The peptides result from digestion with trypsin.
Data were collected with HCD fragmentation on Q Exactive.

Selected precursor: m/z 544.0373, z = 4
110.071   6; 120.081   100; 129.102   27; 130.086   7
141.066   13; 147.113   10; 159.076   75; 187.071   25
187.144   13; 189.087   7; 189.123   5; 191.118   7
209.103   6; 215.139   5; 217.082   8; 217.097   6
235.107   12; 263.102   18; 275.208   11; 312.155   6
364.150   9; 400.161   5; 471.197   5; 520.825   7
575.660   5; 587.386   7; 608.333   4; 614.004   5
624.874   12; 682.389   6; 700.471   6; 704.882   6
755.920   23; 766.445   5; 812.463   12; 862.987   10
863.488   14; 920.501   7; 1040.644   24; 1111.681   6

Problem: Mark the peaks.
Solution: 147.11 -> y1 +K; 275.21 -> y2 +K; 587.39 -> y5 +NVV; 700.47 -> y6 +L; 1040.64 -> y9 +PDK; 520.83 -> y9++; 1111.68 -> y10 +A; 624.87 -> y11++ +H; 682.39 -> y12++ +D; 755.92 -> y13++ +F; 812.46 -> y14++ +L; 862.99 -> y15++ +T; 575.66 -> y15+++; 920.50 -> y16++ +D; 614.00 -> y16+++; 187.07 -> b2 +DA; 129.10 -> y1-H2O; 130.09 -> y1-NH3; 159.08 -> a2; 187.14 -> int. TL-CO; 189.09 -> int. DT-CO; 209.10 -> int. HA; 215.14 -> int. TL; 217.08 -> int. DT; 235.11 -> int. FD-CO; 263.10 -> int. FD; 364.15 -> int. FDT; 400.16 -> int. FDH; 471.20 -> int. FDHA; 110.07 -> imm H; 120.08 -> imm F; 863.49 -> y15++ M+1

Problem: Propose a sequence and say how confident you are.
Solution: DAFDTLFDHAPDKLNVVKK
Probability: 99%
Other possibilities: -

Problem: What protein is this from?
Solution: Alpha-parvin (PARVA, Q9NVD7), residues 248 to 266.

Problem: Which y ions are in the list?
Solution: y1, y2, y5, y6, y9, y10, y11, y12, y13, y14, y15 and y16.

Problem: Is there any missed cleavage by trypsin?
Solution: 2 missed, following K13 and K18.

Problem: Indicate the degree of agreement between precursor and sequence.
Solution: The m/z calculates to 544.0377, so the error is -0.7 ppm.